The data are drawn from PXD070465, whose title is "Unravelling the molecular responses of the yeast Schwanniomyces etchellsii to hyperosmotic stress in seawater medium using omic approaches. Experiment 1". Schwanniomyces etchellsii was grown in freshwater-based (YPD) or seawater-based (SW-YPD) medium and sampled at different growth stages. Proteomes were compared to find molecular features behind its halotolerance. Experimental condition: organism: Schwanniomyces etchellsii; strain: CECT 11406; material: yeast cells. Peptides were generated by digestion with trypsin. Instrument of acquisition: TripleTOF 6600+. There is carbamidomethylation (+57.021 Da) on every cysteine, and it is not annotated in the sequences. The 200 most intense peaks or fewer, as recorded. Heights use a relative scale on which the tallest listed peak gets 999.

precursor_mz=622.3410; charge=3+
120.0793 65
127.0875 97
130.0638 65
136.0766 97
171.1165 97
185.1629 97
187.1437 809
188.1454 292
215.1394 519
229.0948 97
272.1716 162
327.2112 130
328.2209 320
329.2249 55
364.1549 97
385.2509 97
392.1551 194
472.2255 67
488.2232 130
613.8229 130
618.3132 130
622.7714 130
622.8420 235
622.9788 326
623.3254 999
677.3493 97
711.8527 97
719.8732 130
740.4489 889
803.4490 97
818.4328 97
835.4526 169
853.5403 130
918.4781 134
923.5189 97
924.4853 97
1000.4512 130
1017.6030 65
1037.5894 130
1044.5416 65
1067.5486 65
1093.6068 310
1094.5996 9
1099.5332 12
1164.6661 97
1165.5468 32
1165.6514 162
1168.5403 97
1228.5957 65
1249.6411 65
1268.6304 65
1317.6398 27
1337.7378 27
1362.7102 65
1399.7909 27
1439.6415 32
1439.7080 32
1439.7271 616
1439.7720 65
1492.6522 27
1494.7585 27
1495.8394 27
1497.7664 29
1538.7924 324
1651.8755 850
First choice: TILVNCAGISNHSLLPR
Certainty: 0.99
Alternatives: none
Calculated monoisotopic mass: 1863.9989 Da
Mass error: +1.2 ppm
Explained intensity: 24%
Cleavages seen: 8 of 16
Order not shown by the fragments: T1-I2, N5-C6, G8-I9, S10-L14, P16-R17
Identified fragments:
* 187.1437 = a2+
* 215.1394 = b2+
* 328.2209 = b3+
* 1093.6068 = y10+
* 272.1716 = y2+
* 719.8732 = y13++
* 385.2509 = y3+
* 923.5189 = y8+
* 924.4853 = b9-H2O+
* 1164.6661 = y11+
* 329.2249 = b3+ M+1